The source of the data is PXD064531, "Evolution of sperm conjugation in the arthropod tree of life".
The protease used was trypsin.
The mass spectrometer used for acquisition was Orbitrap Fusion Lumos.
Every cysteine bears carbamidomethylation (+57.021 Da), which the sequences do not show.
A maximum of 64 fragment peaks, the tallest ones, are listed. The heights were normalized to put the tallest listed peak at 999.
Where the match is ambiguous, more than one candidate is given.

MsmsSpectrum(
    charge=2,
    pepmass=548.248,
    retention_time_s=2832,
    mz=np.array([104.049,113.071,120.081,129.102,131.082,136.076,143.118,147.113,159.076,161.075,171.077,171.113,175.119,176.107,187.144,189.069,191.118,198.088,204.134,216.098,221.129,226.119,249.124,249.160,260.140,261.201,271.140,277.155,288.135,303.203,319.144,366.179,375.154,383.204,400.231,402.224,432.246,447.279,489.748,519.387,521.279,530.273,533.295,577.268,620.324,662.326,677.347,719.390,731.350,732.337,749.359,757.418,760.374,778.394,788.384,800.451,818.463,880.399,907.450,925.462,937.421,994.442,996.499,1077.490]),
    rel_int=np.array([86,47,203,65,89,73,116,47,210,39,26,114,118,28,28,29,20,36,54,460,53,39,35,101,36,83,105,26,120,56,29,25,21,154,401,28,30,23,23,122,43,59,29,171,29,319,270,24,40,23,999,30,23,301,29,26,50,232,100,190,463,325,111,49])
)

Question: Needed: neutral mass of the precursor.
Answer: That works out to 1094.481 Da: (m/z − 1.00728) × 2.

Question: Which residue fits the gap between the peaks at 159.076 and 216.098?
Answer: Gap: 57.022 | Match: glycine (G) | Residue mass: 57.021

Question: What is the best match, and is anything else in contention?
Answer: TGGMSDFPQR (confidence 0.99)

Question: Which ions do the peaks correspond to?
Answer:
m/z 120.081: immonium F
m/z 131.082: a2
m/z 159.076: b2
m/z 161.075: internal-GM-CO
m/z 175.119: y1
m/z 189.069: internal-GM
m/z 198.088: b3-H2O
m/z 216.098: b3
m/z 226.119: internal-PQ
m/z 366.179: y6-H2O^2
m/z 383.204: y3-NH3
m/z 400.231: y3
m/z 530.273: y4-NH3
m/z 662.326: y5
m/z 731.350: y6-H2O
m/z 732.337: y6-NH3
m/z 749.359: y6
m/z 880.399: y7
m/z 937.421: y8
m/z 994.442: y9
Likely also present: VAFTGSTEVGK, 2+, precursor 548.29. Ions: y1 147.113, b2 171.113, y2 204.134, y3 303.203, y4 432.246, y5 533.295, y6 620.324, y7 677.347, y8 778.394, y9 925.462, y10 996.499